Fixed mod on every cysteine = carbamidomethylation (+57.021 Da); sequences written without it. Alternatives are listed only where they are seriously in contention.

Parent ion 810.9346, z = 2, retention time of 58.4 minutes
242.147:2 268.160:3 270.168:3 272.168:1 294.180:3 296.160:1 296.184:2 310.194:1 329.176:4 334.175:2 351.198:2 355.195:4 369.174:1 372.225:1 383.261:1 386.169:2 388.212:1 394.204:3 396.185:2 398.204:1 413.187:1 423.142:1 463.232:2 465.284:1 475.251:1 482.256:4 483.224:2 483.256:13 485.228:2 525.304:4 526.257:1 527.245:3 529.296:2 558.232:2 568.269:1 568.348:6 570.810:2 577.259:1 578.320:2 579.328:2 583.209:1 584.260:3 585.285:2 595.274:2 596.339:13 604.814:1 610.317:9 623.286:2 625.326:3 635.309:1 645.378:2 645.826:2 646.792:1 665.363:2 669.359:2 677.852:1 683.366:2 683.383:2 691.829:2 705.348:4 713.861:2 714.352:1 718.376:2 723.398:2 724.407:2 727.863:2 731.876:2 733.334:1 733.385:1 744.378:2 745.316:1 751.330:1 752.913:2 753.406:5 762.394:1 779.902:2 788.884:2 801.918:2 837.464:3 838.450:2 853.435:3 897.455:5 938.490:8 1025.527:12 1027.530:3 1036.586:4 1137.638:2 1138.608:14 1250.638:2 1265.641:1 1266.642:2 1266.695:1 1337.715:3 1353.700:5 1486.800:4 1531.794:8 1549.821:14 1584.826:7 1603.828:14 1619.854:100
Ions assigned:
* 294.180 = y2 +FK
* 482.256 = y4 +ST
* 610.317 = y5 +Q
* 723.398 = y6 +L
* 938.490 = y8 +TN
* 1025.527 = y9 +S
* 1138.608 = y10 +L
* 1353.700 = y12 +SQ
* 1549.821 = y14 +PV
* 268.160 = b3 +APV
* 355.195 = b4 +S
* 483.256 = b5 +Q
* 596.339 = b6 +L
* 683.366 = b7 +S
* 625.326 = y11-NH3++
* 718.376 = y13-NH3++
* 1531.794 = y14-H2O
* 578.320 = b6-H2O
* 665.363 = b7-H2O
* 801.918 = precursor-H2O++
* 525.304 = int(PVSQL)
Proposed peptide: APVSQLSTNLQSTFK - 0.99
Chemical formula: C71H117N19O24
Calculated monoisotopic mass: 1619.8519 Da
Precursor mass error: +1.7 ppm
Bond coverage: 10 of 14
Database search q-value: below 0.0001
Order taken from the database: P2-V3, T8-N9, S12-T13, F14-K15

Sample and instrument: Enzyme used for proteolysis: trypsin. Instrument of acquisition: timsTOF Pro.